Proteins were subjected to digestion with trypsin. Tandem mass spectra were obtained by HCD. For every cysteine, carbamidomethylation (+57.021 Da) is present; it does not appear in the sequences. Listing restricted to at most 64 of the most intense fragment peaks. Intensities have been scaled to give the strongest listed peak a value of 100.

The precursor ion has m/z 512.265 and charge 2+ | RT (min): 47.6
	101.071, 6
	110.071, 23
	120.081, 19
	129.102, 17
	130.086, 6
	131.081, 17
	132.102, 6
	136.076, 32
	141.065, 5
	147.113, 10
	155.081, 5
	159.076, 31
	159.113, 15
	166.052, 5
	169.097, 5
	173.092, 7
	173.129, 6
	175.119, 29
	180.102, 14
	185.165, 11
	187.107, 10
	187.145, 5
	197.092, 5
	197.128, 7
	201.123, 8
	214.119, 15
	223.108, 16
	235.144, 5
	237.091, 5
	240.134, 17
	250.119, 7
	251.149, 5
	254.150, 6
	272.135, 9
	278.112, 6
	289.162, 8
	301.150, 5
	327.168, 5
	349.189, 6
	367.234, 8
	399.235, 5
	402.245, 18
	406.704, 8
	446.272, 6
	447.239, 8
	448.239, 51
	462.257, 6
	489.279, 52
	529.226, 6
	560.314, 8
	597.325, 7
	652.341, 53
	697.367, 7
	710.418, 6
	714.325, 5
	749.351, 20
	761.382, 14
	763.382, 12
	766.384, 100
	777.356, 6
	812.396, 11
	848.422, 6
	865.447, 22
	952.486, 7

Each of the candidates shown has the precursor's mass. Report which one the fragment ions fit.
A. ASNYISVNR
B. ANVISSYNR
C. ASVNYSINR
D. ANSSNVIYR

Select C (ASVNYSINR). Matched fragment ions of the b and y series: 5 for A, 3 for B, 9 for C and 2 for D.

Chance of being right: 0.99
Fragment assignments: a2 = 131.081; immonium Y = 136.076; b2-H2O = 141.065; b2 = 159.076; int(SV-CO) = 159.113; int(SV-H2O) = 169.097; int(SI-CO) = 173.129; y1 = 175.119; int(SV) = 187.107; int(SI) = 201.123; int(VN) = 214.119; b3-H2O = 240.134; int(NY-CO) = 250.119; y2-NH3 = 272.135; int(NY) = 278.112; y2 = 289.162; int(SVN) = 301.150; y3 = 402.245; y4 = 489.279; y5 = 652.341; y6-NH3 = 749.351; y6 = 766.384; y7-NH3 = 848.422; y7 = 865.447; y8 = 952.486